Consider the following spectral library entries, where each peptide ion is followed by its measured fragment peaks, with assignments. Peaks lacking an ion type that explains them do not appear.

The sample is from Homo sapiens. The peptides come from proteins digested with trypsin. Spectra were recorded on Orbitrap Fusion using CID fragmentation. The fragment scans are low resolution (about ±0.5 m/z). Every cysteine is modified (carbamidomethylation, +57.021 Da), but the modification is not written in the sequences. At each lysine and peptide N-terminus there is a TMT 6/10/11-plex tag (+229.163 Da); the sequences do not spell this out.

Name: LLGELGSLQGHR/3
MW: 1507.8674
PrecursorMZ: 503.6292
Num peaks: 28
305.56 10 y5++
312.22 5 y2+
349.27 12 y6++
369.23 42 y3+
370.17 6 y3+ iso1
377.64 21 y7++
406.82 11 b6++
434.23 26 y8++
441.40 15 b7-H2O++
456.39 9 b2+
485.29 7 a3+
497.59 100 p-H2O+++
599.34 5 b10++
610.31 18 y5+
642.29 76 b4+
643.32 17 b4+ iso1
668.06 14 b11++
697.25 13 y6+
698.32 3 y6+ iso1
754.25 26 y7+
755.38 29 b5+
756.33 5 b5+ iso1
812.31 14 b6+
813.50 4 b6+ iso1
881.37 18 b7-H2O+
882.51 5 b7-H2O+ iso1
899.32 14 b7+
900.38 6 b7+ iso1
How sure: 99%